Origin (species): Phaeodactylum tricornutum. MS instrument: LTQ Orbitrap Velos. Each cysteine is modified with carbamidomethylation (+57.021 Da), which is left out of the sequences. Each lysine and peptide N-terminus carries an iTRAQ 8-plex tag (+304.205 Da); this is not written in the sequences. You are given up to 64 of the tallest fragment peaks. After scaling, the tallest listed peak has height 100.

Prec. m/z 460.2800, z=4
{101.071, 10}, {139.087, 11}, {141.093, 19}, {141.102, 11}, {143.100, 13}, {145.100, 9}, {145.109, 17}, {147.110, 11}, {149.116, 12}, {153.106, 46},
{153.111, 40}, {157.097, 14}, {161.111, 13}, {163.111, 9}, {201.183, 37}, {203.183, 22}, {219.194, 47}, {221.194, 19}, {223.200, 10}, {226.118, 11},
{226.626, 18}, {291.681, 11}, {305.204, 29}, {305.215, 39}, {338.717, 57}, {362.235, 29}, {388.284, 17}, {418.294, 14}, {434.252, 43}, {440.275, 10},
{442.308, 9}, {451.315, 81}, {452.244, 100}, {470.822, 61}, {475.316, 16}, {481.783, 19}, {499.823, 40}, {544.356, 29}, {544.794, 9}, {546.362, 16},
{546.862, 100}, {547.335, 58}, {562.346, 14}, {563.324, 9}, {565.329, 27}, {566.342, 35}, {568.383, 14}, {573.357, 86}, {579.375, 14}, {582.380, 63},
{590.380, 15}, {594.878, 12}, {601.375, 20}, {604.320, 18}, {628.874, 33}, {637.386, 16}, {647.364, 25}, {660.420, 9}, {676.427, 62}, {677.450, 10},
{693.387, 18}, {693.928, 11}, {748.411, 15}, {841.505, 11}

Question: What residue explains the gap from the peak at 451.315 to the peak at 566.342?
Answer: Subtraction gives 115.027, which matches the residue mass of aspartate (D) (115.027).

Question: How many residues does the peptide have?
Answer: A total of 7 residues.

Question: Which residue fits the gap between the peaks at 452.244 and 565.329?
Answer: Difference 113.085, in line with leucine or isoleucine (L/I) (residue mass 113.084).

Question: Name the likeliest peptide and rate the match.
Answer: M(+15.99)IQFKDK - secure, 99%

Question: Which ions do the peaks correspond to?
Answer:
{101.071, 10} imm Q, {139.087, 11} ?, {141.093, 19} ?, {141.102, 11} ?, {143.100, 13} ?, {145.100, 9} ?, {145.109, 17} ?, {147.110, 11} ?, {149.116, 12} ?, {153.106, 46} ?,
{153.111, 40} ?, {157.097, 14} ?, {161.111, 13} ?, {163.111, 9} ?, {201.183, 37} ?, {203.183, 22} ?, {219.194, 47} ?, {221.194, 19} ?, {223.200, 10} ?, {226.118, 11} ?,
{226.626, 18} ?, {291.681, 11} ?, {305.204, 29} ?, {305.215, 39} tag ion, {338.717, 57} ?, {362.235, 29} ?, {388.284, 17} ?, {418.294, 14} ?, {434.252, 43} ?, {440.275, 10} ?,
{442.308, 9} ?, {451.315, 81} y1+, {452.244, 100} b1+, {470.822, 61} ?, {475.316, 16} ?, {481.783, 19} ?, {499.823, 40} y3++, {544.356, 29} ?, {544.794, 9} ?, {546.362, 16} ?,
{546.862, 100} ?, {547.335, 58} ?, {562.346, 14} ?, {563.324, 9} ?, {565.329, 27} b2+, {566.342, 35} y2+, {568.383, 14} ?, {573.357, 86} y4++, {579.375, 14} ?, {582.380, 63} ?,
{590.380, 15} ?, {594.878, 12} ?, {601.375, 20} ?, {604.320, 18} ?, {628.874, 33} y5-NH3++, {637.386, 16} y5++, {647.364, 25} ?, {660.420, 9} ?, {676.427, 62} ?, {677.450, 10} ?,
{693.387, 18} b3+, {693.928, 11} y6++, {748.411, 15} ?, {841.505, 11} ?

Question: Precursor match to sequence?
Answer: Computed m/z 460.2798, giving +0.5 ppm error.

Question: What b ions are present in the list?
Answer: b1, b2 and b3.

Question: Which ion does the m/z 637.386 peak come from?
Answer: m/z 637.386 is due to y5++, that is, the last 5 residues (QFKDK), charge 2+.

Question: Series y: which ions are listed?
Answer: y1, y2, y3, y4, y5 and y6.